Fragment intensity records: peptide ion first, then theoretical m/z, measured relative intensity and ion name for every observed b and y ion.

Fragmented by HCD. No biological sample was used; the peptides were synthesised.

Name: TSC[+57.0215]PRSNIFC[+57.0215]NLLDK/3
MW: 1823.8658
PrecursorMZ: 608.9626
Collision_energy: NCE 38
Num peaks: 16
147.113 84 y1
189.087 36 b2
262.140 100 y2
375.224 52 y3
402.177 6 b7^2
455.229 17 y7^2
488.308 17 y4
602.351 28 y5
738.885 47 y12^2
762.381 53 y6
803.346 79 b7
818.900 21 y13^2
862.416 15 y14^2
909.450 39 y7
916.431 25 b8
1063.499 7 b9

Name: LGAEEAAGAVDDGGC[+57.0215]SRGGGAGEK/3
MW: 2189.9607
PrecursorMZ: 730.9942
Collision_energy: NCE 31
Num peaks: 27
147.113 8 y1
171.113 24 b2
242.150 16 b3
276.155 2 y2
333.177 6 y3
371.193 11 b4
500.235 7 b5
546.746 19 y12^2
571.272 5 b6
575.278 3 y7
604.260 20 y13^2
642.309 7 b7
661.773 18 y14^2
711.307 32 y15^2
746.826 21 y16^2
775.337 100 y17^2
810.855 95 y18^2
818.411 3 y9
846.374 67 y19^2
910.895 42 y20^2
975.416 24 y21^2
1010.935 7 y22^2
1039.446 23 y23^2
1092.485 13 y12
1207.512 8 y13
1322.539 11 y14
1421.607 4 y15

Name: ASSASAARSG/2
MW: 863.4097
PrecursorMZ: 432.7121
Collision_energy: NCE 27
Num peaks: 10
159.076 33 b2
231.127 3 y5^2
246.108 5 b3
319.172 3 y3
390.210 16 y4
461.247 33 y5
548.279 100 y6
619.316 37 y7
706.348 61 y8
793.380 9 y9

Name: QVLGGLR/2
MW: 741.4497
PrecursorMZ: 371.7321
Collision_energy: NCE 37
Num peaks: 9
175.119 40 y1
228.134 22 b2
258.169 1 y5^2
288.203 3 y2
341.218 3 b3
345.224 11 y3
402.246 100 y4
515.330 74 y5
614.398 6 y6